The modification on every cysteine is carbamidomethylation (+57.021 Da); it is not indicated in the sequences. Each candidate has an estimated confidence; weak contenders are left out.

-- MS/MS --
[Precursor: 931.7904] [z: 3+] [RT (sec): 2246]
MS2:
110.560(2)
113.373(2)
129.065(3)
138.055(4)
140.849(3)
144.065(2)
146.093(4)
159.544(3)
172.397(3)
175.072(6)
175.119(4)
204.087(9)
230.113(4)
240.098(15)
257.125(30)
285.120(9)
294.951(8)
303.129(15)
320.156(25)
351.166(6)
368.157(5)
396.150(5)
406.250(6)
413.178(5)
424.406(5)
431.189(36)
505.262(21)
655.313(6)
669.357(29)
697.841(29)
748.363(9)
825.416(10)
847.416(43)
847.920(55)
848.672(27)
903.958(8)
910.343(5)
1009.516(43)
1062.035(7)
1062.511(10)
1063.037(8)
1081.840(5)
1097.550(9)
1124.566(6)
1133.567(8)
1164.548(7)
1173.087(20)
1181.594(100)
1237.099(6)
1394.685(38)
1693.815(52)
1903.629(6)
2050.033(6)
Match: SSQQPAASTQLPTTPSSNPSGLNQHTR picked at isotope +1, good
Mods: none | Calculated monoisotopic mass: 2791.3485 Da | Intensity explained: 70% | Cleavages seen: 11 of 26 | Protein match: Peptide-N(4)-(N-acetyl-beta-glucosaminyl)asparagine amidase (NGLY1, Q96IV0) | Position in protein: 124-150 | Order taken from the database: P5-A6, S8-Q10, P12-T13, P15-N18, P19-T26
Assignments: 175.072 (b2), 175.119 (y1), 230.113 (internal TQ), 257.125 (internal QQ), 285.120 (b3-H2O), 303.129 (b3), 413.178 (b4-H2O), 431.189 (b4), 505.262 (y9(2+)), 697.841 (y13(2+)), 748.363 (y14(2+)), 847.416 (y16(2+)), 847.920 (y16(2+) iso1), 903.958 (y17(2+)), 1009.516 (y9), 1062.035 (y20(2+)), 1097.550 (y21(2+)), 1124.566 (y22-NH3(2+)), 1173.087 (y23-NH3(2+)), 1181.594 (y23(2+)), 1237.099 (y24-NH3(2+)), 1394.685 (y13), 1693.815 (y16)

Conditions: The biological material was derived from Homo sapiens. The enzyme used for digestion was trypsin. Note that fragmentation was by HCD.